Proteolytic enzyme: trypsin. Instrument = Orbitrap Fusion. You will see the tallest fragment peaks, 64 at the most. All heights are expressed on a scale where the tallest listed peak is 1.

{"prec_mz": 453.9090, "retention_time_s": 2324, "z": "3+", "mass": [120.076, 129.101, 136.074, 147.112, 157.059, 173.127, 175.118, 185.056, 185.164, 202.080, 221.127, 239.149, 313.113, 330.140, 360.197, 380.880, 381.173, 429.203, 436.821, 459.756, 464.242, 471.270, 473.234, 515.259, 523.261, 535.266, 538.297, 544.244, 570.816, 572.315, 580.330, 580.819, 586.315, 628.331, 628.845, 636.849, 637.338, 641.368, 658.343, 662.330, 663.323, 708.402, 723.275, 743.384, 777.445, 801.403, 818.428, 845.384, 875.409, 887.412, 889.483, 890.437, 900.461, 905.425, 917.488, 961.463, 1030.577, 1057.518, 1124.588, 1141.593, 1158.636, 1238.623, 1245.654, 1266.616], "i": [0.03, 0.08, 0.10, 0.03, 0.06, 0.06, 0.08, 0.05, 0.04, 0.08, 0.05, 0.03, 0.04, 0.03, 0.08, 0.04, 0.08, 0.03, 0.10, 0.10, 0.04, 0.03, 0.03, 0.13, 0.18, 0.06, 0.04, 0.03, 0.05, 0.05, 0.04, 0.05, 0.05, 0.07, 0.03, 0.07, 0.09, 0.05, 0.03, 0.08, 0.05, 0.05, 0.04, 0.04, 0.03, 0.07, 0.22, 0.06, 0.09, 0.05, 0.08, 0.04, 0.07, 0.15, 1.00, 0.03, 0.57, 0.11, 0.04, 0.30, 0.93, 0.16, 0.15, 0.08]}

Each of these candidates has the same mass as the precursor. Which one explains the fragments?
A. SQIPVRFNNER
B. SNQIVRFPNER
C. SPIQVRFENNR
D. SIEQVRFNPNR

B, sequence SNQIVRFPNER. For the b and y ions, the match counts are 2 for A, 10 for B, 2 for C and 2 for D.

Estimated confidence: very high
Fragment matches:
- 917.488: y(7)
- 1158.636: y(9)
- 1030.577: y(8)
- 1141.593: y(9)-NH3
- 818.428: y(6)
- 515.259: y(4)
- 662.330: y(5)
- 175.118: y(1)
- 202.080: b(2)
- 900.461: y(7)-NH3
- 628.331: y(10)-NH3++
- 801.403: y(6)-NH3
- 636.849: y(10)++
- 185.056: b(2)-NH3
- 570.816: y(9)-H2O++
- 313.113: b(3)-NH3
- 330.140: b(3)